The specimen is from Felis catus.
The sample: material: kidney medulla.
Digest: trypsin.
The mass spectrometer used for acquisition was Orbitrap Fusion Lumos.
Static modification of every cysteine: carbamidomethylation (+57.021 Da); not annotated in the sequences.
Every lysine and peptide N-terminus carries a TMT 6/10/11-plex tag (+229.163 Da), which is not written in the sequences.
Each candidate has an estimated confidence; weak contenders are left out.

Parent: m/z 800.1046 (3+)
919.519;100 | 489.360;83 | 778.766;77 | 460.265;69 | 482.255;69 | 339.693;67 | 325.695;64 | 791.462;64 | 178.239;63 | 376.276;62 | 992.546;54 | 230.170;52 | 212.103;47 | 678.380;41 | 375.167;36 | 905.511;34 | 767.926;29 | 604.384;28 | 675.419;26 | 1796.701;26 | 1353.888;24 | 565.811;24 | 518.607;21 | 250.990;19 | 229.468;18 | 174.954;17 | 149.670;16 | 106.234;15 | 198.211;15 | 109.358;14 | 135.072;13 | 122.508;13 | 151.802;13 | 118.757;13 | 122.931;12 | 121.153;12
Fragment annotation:
- 376.276: y(1) +K
- 489.360: y(2) +I
- 604.384: y(3) +D
- 675.419: y(4) +A
- 905.511: y(6) +TE
- 992.546: y(7) +S
- 482.255: b(2) +DH
- 678.380: b(4) +PV
- 339.693: b(4) 2+
- 791.462: b(5) +I
- 919.519: b(6) +Q
- 460.265: b(6) 2+
- 565.811: b(8) 2+ +PN
- 212.103: int. PN
- 375.167: int. PNY
- 230.170: whole tag
First choice: DHPVIQPNYLSTEADIK [99%]
Mods: only the fixed ones
Elemental formula: C102[13C]8H174N24[15N]2O33
Intensity explained: 63%
Backbone bonds with an ion: 11 of 16
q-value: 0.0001
Protein match: Choline dehydrogenase (CHDH, A0ABI7ZAN6)
Position in protein: 474-490
Species: Felis catus
Residues whose order the peaks leave open: D1-H2, P3-V4, P7-N8, Y9-L10, T12-E13